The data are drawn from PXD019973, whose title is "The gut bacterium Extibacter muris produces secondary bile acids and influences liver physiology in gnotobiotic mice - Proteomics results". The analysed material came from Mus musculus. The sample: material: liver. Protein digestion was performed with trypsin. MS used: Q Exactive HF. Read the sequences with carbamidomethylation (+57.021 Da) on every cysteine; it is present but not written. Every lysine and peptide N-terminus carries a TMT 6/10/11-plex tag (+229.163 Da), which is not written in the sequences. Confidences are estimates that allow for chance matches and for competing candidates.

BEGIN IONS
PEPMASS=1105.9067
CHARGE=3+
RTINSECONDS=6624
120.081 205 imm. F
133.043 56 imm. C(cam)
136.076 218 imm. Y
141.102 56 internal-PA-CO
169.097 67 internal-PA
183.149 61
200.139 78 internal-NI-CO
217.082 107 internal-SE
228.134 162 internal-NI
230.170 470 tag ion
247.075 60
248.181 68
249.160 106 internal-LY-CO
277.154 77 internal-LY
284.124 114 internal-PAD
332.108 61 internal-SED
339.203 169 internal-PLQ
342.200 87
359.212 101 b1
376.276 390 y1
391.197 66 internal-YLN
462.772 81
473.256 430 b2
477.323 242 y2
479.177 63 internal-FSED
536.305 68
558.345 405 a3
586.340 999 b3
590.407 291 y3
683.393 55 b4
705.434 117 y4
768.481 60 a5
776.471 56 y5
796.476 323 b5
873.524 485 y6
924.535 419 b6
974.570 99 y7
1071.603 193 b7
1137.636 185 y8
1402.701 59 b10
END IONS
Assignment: ENIPLQFSEDCLYLNIYTPADLTK
Conf.: probable
Mods: only the fixed ones
Elemental formula: C145[13C]8H237N31[15N]2O46S
Precursor mass error: -5.1 ppm
Matched intensity: 94%
Protein: Carboxylesterase 1D (Ces1d, Q8VCT4)
Species: Mus musculus
Residues the ladder does not order: S8-D10, C11-I16